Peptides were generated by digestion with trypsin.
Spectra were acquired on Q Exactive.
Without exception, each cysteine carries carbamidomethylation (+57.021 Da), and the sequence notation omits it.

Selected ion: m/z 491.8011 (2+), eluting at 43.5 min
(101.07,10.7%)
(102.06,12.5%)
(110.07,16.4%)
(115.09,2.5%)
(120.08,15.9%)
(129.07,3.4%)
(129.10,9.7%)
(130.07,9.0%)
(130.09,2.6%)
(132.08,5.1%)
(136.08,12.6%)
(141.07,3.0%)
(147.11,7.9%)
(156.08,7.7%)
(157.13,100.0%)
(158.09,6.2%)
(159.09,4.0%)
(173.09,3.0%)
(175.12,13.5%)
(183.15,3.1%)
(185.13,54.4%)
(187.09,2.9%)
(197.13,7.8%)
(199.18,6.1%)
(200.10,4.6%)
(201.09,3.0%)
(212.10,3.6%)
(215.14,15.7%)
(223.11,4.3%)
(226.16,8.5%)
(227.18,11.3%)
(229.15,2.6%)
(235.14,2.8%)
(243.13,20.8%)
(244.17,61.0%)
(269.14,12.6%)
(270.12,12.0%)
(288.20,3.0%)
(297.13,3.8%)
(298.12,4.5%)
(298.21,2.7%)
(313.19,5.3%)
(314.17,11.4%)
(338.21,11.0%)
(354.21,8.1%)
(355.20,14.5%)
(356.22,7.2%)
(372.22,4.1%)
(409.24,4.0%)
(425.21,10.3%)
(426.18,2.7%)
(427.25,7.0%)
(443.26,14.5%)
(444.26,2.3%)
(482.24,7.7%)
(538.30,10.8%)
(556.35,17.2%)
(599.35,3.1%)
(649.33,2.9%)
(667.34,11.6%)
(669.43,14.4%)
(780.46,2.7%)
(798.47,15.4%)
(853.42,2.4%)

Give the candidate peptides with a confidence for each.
{"ALELLAQPK": "very high"}

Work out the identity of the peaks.
101.07 (Imm-Q), 102.06 (Imm-E), 129.10 (y1-H2O), 130.09 (y1-NH3), 147.11 (y1), 157.13 (a2), 185.13 (b2), 199.18 (LL-CO internal), 200.10 (AQ internal), 215.14 (LE-CO internal), 226.16 (y2-H2O), 227.18 (LL internal), 243.13 (LE internal), 244.17 (y2), 298.21 (LLA internal), 313.19 (LAQ internal), 314.17 (b3), 338.21 (LEL-H2O internal), 354.21 (y3-H2O), 355.20 (y3-NH3), 356.22 (LEL internal), 372.22 (y3), 409.24 (b4-H2O), 427.25 (b4), 443.26 (y4), 556.35 (y5), 669.43 (y6), 780.46 (y7-H2O), 798.47 (y7)
Further peaks fit a co-eluting peptide: QWELSYR, 2+, precursor 491.24. Ions: 175.12 (y1), 425.21 (y3), 538.30 (y4), 667.34 (y5), 853.42 (y6)